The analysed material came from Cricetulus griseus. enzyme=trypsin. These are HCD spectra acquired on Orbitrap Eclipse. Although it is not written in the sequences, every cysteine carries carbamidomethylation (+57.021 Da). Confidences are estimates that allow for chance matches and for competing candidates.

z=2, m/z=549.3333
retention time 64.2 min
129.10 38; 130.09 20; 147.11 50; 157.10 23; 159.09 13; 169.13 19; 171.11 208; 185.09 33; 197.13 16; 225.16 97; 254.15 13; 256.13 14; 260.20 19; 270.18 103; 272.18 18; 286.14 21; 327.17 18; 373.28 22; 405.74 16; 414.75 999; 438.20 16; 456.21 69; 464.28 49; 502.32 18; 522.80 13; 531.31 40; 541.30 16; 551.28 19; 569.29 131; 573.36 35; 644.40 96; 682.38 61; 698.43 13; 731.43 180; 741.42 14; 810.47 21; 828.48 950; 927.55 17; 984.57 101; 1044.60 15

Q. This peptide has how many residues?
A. It contains 11 residues.

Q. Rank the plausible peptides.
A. {"IGVPSAAEIIK": "99%"}

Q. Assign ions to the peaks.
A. 414.75 (y8^2+), 828.48 (y8), 171.11 (b2), 731.43 (y7), 569.29 (internal-PSAAEI), 270.18 (b3), 984.57 (y10), 644.40 (y6), 456.21 (internal-PSAAE), 147.11 (y1), 464.28 (y9^2+), 129.10 (y1-18), 573.36 (y5), 185.09 (internal-PS), 157.10 (internal-GV), 373.28 (y3), 810.47 (y8-18), 130.09 (y1-17), 260.20 (y2), 169.13 (internal-VP-28), 327.17 (internal-PSAA), 502.32 (y4), 927.55 (y9), 197.13 (internal-VP), 405.74 (y8-18^2+), 256.13 (internal-PSA), 254.15 (internal-GVP)

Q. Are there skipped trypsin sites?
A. No site was missed.

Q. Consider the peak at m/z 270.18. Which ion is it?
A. The signal at m/z 270.18 corresponds to b3, namely the first 3 residues (IGV), charge 1+.

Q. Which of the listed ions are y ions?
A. y1, y2, y3, y4, y5, y6, y7, y8, y9 and y10.

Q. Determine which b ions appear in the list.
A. b2 and b3.